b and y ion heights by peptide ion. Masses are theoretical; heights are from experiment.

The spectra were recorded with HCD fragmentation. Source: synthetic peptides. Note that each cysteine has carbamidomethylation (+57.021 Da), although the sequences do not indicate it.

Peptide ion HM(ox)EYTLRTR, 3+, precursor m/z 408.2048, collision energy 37
175.12 | 100 = y1+
216.64 | 3 = y3++
273.18 | 24 = y4++
276.17 | 38 = y2+
285.10 | 11 = b2+
323.70 | 14 = y5++
405.24 | 92 = y6++
414.14 | 8 = b3+
469.76 | 76 = y7++
577.21 | 3 = b4+
646.40 | 14 = y5+
809.46 | 8 = y6+

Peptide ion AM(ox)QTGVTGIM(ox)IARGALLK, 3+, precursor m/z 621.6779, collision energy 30
147.11 | 37 = y1+
219.08 | 71 = b2+
260.20 | 27 = y2+
347.14 | 20 = b3+
373.28 | 8 = y3+
448.19 | 10 = b4+
494.80 | 7 = y9++
501.34 | 3 = y5+
551.34 | 6 = y10++
579.85 | 31 = y11++
604.28 | 3 = b6+
630.38 | 76 = y12++
657.44 | 3 = y6+
679.91 | 17 = y13++
708.42 | 96 = y14++
728.48 | 12 = y7+
758.95 | 77 = y15++
822.98 | 100 = y16++
841.56 | 9 = y8+
988.60 | 17 = y9+
1101.68 | 2 = y10+
1158.70 | 13 = y11+
1259.75 | 13 = y12+
1415.84 | 2 = y14+

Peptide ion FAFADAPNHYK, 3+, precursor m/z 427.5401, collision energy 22
147.11 | 3 = y1+
219.11 | 57 = b2+
310.18 | 5 = y2+
329.67 | 11 = y5++
365.19 | 19 = y6++
366.18 | 4 = b3+
422.70 | 12 = y7++
437.22 | 1 = b4+
447.24 | 2 = y3+
458.22 | 30 = y8++
531.75 | 100 = y9++
552.25 | 5 = b5+
561.28 | 3 = y4+
567.27 | 36 = y10++
658.33 | 31 = y5+
729.37 | 12 = y6+
844.39 | 25 = y7+
915.43 | 14 = y8+

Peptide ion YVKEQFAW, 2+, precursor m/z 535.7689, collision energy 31
205.10 | 100 = y1+
263.14 | 18 = b2+
276.13 | 42 = y2+
391.23 | 3 = b3+
398.21 | 7 = b6++
433.72 | 2 = b7++
520.28 | 8 = b4+
648.34 | 16 = b5+
795.40 | 19 = b6+
808.40 | 52 = y6+
866.44 | 27 = b7+
907.47 | 9 = y7+

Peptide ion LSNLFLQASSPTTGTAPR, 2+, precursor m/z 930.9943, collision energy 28
175.12 | 2 = y1+
201.12 | 1 = b2+
272.17 | 19 = y2+
315.17 | 39 = b3+
343.21 | 12 = y3+
428.25 | 27 = b4+
501.28 | 12 = y5+
575.32 | 36 = b5+
587.30 | 1 = y12++
602.33 | 6 = y6+
643.84 | 2 = y13++
688.40 | 20 = b6+
703.37 | 7 = y7+
717.37 | 1 = y14++
800.43 | 78 = y8+
816.46 | 12 = b7+
887.46 | 62 = y9+
974.49 | 100 = y10+
1045.53 | 98 = y11+
1061.56 | 3 = b10+
1173.59 | 84 = y12+
1286.67 | 61 = y13+
1433.74 | 28 = y14+
1546.82 | 2 = y15+

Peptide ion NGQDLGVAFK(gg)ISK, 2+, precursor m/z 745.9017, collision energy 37
147.11 | 34 = y1+
172.07 | 38 = b2+
234.14 | 54 = y2+
300.13 | 34 = b3+
347.23 | 28 = y3+
415.16 | 31 = b4+
589.37 | 59 = y4+
736.44 | 50 = y5+
807.47 | 86 = y6+
906.54 | 25 = y7+
963.56 | 100 = y8+
1076.65 | 26 = y9+
1191.67 | 28 = y10+